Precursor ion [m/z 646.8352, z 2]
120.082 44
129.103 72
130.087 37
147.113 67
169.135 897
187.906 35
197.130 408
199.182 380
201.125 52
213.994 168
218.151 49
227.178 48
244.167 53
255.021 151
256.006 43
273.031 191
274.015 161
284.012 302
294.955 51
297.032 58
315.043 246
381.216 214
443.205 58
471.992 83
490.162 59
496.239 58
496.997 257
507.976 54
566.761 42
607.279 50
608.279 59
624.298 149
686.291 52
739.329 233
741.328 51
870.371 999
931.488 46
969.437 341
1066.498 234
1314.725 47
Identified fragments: [(129.10, "y1-H2O"), (130.09, "y1-NH3"), (147.11, "y1"), (169.14, "internal PV-CO"), (197.13, "internal PV"), (199.18, "a2"), (201.13, "y2-NH3"), (218.15, "y2"), (227.18, "b2"), (381.22, "y3"), (490.16, "internal MDQD"), (496.24, "y4"), (607.28, "y5-NH3"), (624.30, "y5"), (739.33, "y6"), (870.37, "y7"), (969.44, "y8"), (1066.50, "y9")]
Peptide candidates:
1) LLPVMDQDYAK: very strong, 99%
Mods: none; Calculated mass: 1291.6482 Da; Precursor mass error: +5.9 ppm; Matched intensity: 66%; Cleavages seen: 9 of 10; Neutral mass: 1291.656 Da; Order not shown by the fragments: none

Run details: organism=Homo sapiens. Frag. method: HCD.